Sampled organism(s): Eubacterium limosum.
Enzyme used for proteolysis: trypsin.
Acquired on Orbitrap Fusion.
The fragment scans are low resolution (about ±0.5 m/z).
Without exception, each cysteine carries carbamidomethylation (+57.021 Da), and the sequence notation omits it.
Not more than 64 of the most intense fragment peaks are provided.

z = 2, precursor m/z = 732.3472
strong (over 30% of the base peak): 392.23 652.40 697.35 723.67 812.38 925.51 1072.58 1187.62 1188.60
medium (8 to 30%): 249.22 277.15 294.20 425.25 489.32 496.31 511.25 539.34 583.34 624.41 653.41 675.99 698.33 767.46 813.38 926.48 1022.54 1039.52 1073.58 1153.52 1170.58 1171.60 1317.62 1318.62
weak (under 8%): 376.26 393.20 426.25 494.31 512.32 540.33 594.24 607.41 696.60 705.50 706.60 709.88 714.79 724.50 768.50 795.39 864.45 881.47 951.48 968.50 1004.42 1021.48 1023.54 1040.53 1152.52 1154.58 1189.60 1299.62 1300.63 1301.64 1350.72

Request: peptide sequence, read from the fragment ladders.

In neutral form, the 2+ precursor at m/z 732.3472 has a mass of 1462.680 Da.

Take water plus a proton (19.018) as the start and read the y series from the C-terminus:
y2 294.20: +275.18 = a gap that fits C(+57.02) + D, or F + K/Q, or K/Q + M(+15.99) (order open)
y3 425.25: +131.05 = M
y4 496.31: +71.06 = A
y5 583.34: +87.03 = S
y6 697.35: +114.01 = N
y7 812.38: +115.03 = D
y8 925.51: +113.13 = L/I
y9 1072.58: +147.07 = F
y10 1187.62: +115.04 = D
y11 1350.72: +163.10 = Y
Last y ion to MH+: 112.97 = L/I

b ladder from the N-terminus, baseline proton = 1.007:
b2 277.15: +276.14 = a gap that fits E + F, or E + M(+15.99), or L/I + Y (order open)
b3 392.23: +115.08 = D
b4 539.34: +147.11 = F
b5 652.40: +113.06 = L/I
b6 767.46: +115.06 = D
b7 881.47: +114.01 = N
b8 968.50: +87.03 = S
b9 1039.52: +71.02 = A
b10 1170.58: +131.06 = M
b11 1317.62: +147.04 = F
Subtracting water and the last b ion from MH+: 128.06 = K/Q

Answer: the peptide is LYDFLDNSAMFK, with calculated mass 1462.680 Da. Telling L from I or K from Q takes more than these masses.

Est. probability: 0.99
Fragment annotation: [(294.20, "y(2)"), (425.25, "y(3)"), (496.31, "y(4)"), (583.34, "y(5)"), (697.35, "y(6)"), (812.38, "y(7)"), (925.51, "y(8)"), (1072.58, "y(9)"), (1187.62, "y(10)"), (594.24, "y(10)(2+)"), (1350.72, "y(11)"), (675.99, "y(11)(2+)"), (277.15, "b(2)"), (392.23, "b(3)"), (539.34, "b(4)"), (652.40, "b(5)"), (767.46, "b(6)"), (881.47, "b(7)"), (968.50, "b(8)"), (1039.52, "b(9)"), (1170.58, "b(10)"), (1317.62, "b(11)"), (795.39, "y(7)-NH3"), (864.45, "b(7)-NH3"), (951.48, "b(8)-NH3"), (1021.48, "b(9)-H2O"), (1022.54, "b(9)-NH3"), (1152.52, "b(10)-H2O"), (1153.52, "b(10)-NH3"), (1299.62, "b(11)-H2O"), (1300.63, "b(11)-NH3"), (249.22, "a(2)"), (511.25, "a(4)"), (624.41, "a(5)"), (723.67, "precursor-H2O(2+)"), (393.20, "b(3)+i"), (426.25, "y(3)+i"), (540.33, "b(4)+i"), (653.41, "b(5)+i"), (698.33, "y(6)+i"), (768.50, "b(6)+i"), (813.38, "y(7)+i"), (926.48, "y(8)+i"), (1023.54, "b(9)-NH3+i"), (1040.53, "b(9)+i"), (1073.58, "y(9)+i"), (1154.58, "b(10)-NH3+i"), (1171.60, "b(10)+i"), (1188.60, "y(10)+i"), (1301.64, "b(11)-NH3+i"), (1318.62, "b(11)+i")]